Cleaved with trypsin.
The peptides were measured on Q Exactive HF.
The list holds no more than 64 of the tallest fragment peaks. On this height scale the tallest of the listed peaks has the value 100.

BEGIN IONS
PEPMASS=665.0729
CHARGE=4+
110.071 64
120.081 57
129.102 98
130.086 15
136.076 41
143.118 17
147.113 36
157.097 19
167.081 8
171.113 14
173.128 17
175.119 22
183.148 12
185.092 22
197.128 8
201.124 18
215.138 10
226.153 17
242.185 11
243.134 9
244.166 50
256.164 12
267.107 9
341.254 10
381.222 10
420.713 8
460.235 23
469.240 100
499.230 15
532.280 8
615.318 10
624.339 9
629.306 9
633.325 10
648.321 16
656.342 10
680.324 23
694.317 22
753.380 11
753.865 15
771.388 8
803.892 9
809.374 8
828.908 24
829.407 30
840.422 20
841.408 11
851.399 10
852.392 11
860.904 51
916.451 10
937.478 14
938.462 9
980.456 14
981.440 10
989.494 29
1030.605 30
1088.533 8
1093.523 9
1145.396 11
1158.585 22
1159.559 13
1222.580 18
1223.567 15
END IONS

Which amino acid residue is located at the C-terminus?
Lysine, K.

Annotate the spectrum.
{"y1 +K": 147.113, "y2 +P": 244.166, "y3 +H": 381.222, "y5 +KD": 624.339, "y6 +E": 753.380, "y7 +S": 840.422, "y7++": 420.713, "y8 +P": 937.478, "y8++": 469.240, "b4": 532.280, "b5 +T": 633.325, "b7 +M(ox)A": 851.399, "b8 +E": 980.456, "b9 +I": 1093.523, "b10 +E": 1222.580, "b11++ +H": 680.324, "b12++ +F": 753.865, "b14++ +VD": 860.904, "y1-H2O": 129.102, "y1-NH3": 130.086, "y2-H2O": 226.153, "y8-H2O++": 460.235, "b2-NH3++": 120.081, "b5-H2O": 615.318, "b8-CH4SO": 916.451, "b10-CH4SO": 1158.585, "b14-NH3++": 852.392, "PS-CO internal": 157.097, "PS-H2O internal": 167.081, "PS internal": 185.092, "EI-CO internal": 215.138, "EI internal": 243.134, "EH internal": 267.107, "HFVD internal": 499.230, "PSEKDH internal": 694.317, "immonium H": 110.071}

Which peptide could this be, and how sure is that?
VREFTM(ox)AEIEHFVDPSEKDHPK
Assignment confidence: 99%

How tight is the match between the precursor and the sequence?
m/z (calc) = 665.0721; error = +1.3 ppm.

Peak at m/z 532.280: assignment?
Identity of m/z 532.280: b4 - the first 4 residues (VREF), charge 1+.

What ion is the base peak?
The identity of the m/z 469.240 peak is y8++: the last 8 residues (PSEKDHPK), charge 2+.